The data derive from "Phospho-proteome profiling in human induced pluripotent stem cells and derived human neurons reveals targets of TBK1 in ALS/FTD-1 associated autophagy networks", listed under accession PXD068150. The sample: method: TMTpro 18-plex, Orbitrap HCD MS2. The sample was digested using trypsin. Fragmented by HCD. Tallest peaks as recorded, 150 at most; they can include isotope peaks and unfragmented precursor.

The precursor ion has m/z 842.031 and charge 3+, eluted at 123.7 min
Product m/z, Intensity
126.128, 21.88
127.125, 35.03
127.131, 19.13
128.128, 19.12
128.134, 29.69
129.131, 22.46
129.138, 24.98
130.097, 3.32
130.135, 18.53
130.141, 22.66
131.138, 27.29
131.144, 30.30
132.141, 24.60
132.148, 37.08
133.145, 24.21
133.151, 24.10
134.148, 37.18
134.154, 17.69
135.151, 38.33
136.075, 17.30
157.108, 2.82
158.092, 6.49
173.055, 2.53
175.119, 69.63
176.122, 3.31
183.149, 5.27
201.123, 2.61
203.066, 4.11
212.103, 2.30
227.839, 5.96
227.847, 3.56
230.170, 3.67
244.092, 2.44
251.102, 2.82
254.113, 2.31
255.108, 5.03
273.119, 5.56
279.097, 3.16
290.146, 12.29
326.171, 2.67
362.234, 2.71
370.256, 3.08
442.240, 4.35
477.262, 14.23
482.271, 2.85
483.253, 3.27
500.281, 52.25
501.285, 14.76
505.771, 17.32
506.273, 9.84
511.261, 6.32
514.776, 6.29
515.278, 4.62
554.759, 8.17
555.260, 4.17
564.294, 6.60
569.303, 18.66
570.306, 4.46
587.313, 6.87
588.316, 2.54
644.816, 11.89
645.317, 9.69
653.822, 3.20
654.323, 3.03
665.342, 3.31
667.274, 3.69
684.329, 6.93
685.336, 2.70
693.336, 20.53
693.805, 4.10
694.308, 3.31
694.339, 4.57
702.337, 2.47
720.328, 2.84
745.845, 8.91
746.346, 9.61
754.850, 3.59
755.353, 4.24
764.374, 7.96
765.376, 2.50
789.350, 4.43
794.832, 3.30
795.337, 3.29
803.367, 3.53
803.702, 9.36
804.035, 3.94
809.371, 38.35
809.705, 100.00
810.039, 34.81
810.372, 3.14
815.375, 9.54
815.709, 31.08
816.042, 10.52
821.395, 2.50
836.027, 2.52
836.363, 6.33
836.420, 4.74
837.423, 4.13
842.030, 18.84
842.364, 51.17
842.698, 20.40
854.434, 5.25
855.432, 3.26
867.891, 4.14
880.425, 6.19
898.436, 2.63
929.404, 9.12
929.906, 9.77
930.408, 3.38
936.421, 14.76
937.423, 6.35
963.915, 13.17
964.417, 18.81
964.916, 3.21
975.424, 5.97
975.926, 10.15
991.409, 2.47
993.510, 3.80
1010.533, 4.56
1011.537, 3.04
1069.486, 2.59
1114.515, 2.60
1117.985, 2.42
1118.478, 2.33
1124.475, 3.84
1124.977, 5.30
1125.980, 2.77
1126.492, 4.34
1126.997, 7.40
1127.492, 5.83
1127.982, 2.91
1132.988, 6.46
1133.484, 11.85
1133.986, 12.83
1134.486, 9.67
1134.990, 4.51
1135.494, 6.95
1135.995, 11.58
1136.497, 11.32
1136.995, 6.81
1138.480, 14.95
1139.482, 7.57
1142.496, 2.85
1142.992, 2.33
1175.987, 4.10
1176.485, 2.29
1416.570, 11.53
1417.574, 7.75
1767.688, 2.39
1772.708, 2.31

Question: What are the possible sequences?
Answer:
1. (tmtpro)-GDSEAGDSDYDLGRDS(ph)PIDR - 99%

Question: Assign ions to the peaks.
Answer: 126.13 = tag reporter | 127.13 = tag reporter | 127.13 = tag reporter | 128.13 = tag reporter | 128.13 = tag reporter | 129.13 = tag reporter | 129.14 = tag reporter | 130.14 = tag reporter | 130.14 = tag reporter | 131.14 = tag reporter | 131.14 = tag reporter | 132.14 = tag reporter | 132.15 = tag reporter | 133.15 = tag reporter | 133.15 = tag reporter | 134.15 = tag reporter | 134.15 = tag reporter | 135.15 = tag reporter | 136.08 = immonium Y | 157.11 = y1-H2O | 158.09 = y1-NH3 | 173.06 = int(GD) | 175.12 = y1 | 176.12 = y1 M+1 | 203.07 = int(DS) | 244.09 = int(AGD) | 251.10 = int(DY-CO) | 273.12 = y2-NH3 | 279.10 = int(DY) | 290.15 = y2 | 326.17 = int(PID) | 362.23 = b1 | 442.24 = int(DLGR) | 477.26 = b2 | 482.27 = y4-H2O | 483.25 = y4-NH3 | 500.28 = y4 | 501.29 = y4 M+1 | 505.77 = y9-H3PO4²⁺ | 506.27 = y9-H3PO4²⁺ M+1 | 554.76 = y9²⁺ | 555.26 = y9²⁺ M+1 | 564.29 = b3 | 569.30 = y5-H3PO4 | 570.31 = y5-H3PO4 M+1 | 644.82 = y11-H3PO4²⁺ | 645.32 = y11-H3PO4²⁺ M+1 | 665.34 = a4 | 667.27 = y5 | 684.33 = y6-H3PO4 | 685.34 = y6-H3PO4 M+1 | 693.34 = b4 | 693.81 = y11²⁺ | 694.31 = y11²⁺ M+1 | 694.34 = b4 M+1 | 702.34 = y12-H3PO4²⁺ | 745.85 = y13-H3PO4²⁺ | 746.35 = y13-H3PO4²⁺ M+1 | 764.37 = b5 | 765.38 = b5 M+1 | 794.83 = y13²⁺ | 795.34 = y13²⁺ M+1 | 803.37 = y14-H3PO4²⁺ | 809.37 = precursor-H3PO4³⁺ | 809.71 = precursor-H3PO4³⁺ M+1 | 810.04 = precursor-H3PO4³⁺ M+2 | 810.37 = precursor-H3PO4³⁺ M+3 | 821.40 = b6 | 836.03 = precursor-H2O³⁺ | 836.36 = precursor-H2O³⁺ M+1 | 842.03 = precursor³⁺ | 842.36 = precursor³⁺ M+1 | 842.70 = precursor³⁺ M+2 | 929.40 = b15²⁺ | 929.91 = b15²⁺ M+1 | 930.41 = b15²⁺ M+2 | 936.42 = b7 | 937.42 = b7 M+1 | 963.92 = b16-H3PO4²⁺ | 964.42 = b16-H3PO4²⁺ M+1 | 964.92 = b16-H3PO4²⁺ M+2 | 975.42 = y18-H3PO4²⁺ | 975.93 = y18-H3PO4²⁺ M+1 | 1010.53 = y9-H3PO4 | 1011.54 = y9-H3PO4 M+1 | 1126.49 = b19-H3PO4²⁺ | 1127.00 = b19-H3PO4²⁺ M+1 | 1127.49 = b19-H3PO4²⁺ M+2 | 1138.48 = b9 | 1139.48 = b9 M+1 | 1416.57 = b11 | 1417.57 = b11 M+1

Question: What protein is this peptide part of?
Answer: Protocadherin-18 (PCDH18, Q9HCL0), residues 876 to 895.

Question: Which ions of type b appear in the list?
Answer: b1, b2, b3, b4, b5, b6, b7, b9, b11 and b15.